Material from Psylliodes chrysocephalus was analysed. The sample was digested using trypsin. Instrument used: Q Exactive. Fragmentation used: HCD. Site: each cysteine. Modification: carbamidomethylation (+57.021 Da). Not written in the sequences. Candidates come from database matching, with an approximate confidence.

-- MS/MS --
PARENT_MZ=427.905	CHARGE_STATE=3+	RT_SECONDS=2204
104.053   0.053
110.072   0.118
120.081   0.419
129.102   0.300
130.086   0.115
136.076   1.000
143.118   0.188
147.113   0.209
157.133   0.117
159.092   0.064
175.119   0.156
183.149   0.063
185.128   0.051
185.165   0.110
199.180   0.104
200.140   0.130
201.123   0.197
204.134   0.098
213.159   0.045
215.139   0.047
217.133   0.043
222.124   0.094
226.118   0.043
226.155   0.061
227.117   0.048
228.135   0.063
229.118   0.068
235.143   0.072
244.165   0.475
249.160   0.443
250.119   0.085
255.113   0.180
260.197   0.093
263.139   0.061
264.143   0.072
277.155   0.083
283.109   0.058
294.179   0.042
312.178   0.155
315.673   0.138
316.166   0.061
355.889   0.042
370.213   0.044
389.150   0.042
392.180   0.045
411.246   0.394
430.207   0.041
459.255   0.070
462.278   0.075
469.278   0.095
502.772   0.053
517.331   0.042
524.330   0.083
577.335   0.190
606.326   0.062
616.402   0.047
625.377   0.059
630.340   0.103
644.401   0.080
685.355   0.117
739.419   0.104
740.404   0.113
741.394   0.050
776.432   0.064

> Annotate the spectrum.
110.072 H immonium
120.081 F immonium
175.119 y1+
312.178 y2+
316.166 internal PFA
370.213 y6++
411.246 y3+
430.207 b4+
462.278 y8++
524.330 y4+
625.377 y5+
739.419 y6+

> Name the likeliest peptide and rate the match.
{"NPFAINTLVHR": "secure"}